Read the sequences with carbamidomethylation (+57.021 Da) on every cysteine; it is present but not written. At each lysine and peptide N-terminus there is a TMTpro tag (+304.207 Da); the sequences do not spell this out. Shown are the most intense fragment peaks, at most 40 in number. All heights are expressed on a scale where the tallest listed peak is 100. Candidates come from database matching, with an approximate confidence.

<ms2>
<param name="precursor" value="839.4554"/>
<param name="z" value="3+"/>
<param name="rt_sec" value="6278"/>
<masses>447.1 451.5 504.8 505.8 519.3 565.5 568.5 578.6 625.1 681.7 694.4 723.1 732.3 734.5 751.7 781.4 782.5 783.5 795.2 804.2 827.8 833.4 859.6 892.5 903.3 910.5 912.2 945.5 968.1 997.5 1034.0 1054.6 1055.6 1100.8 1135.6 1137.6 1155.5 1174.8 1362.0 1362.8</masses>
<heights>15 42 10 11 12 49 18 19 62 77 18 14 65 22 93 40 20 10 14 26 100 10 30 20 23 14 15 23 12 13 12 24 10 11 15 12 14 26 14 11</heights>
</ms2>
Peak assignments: 451.5 y1 +K; 565.5 y2 +N; 694.4 y3 +E; 781.4 y4 +S; 910.5 y5 +E; 997.5 y6 +S; 1054.6 y7 +G; 1155.5 y8 +T; 578.6 y8(2+); 892.5 b5; 1135.6 b8 +GAD; 568.5 b8(2+); 625.1 b9(2+) +L; 1362.0 b10 +L; 681.7 b10(2+); 732.3 b11(2+) +T; 912.2 b15(2+); 1034.0 b17(2+) +EN; 1137.6 y8-H2O; 723.1 b11-H2O(2+); 751.7 b12-H2O(2+); 795.2 b13-H2O(2+); 859.6 b14-H2O(2+); 804.2 b13(2+) or y13-H2O(2+); 782.5 y4 13C; 1055.6 y7 13C; 1362.8 b10 13C
Possible sequences:
#1 VFNNIGADLLTGSESENK (high)
PTMs: only the fixed ones
Molecular formula: C97[13C]14H180N24[15N]4O37
Mass error: +1.1 ppm
Matched intensity: 73%
Cleavages seen: 11 of 17
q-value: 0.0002
Observed mass: 2515.344 Da

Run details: Taxonomy: Homo sapiens. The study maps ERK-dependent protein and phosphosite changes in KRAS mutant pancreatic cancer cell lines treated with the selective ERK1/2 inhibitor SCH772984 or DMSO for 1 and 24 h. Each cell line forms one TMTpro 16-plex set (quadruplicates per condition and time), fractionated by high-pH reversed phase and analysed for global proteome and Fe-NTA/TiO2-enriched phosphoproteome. Experimental condition: material: cultured cells; health: pancreatic ductal adenocarcinoma (KRAS mutant); extract: total peptides (global proteome); multiplexed conditions: SCH772984 1 uM vs vehicle (DMSO), 1 h and 24 h; fraction: 8. The enzyme used for digestion was trypsin. The peptide ions were fragmented by CID; the mass spectrometer was Orbitrap Fusion Lumos. Fragment m/z values are accurate only to about 0.5.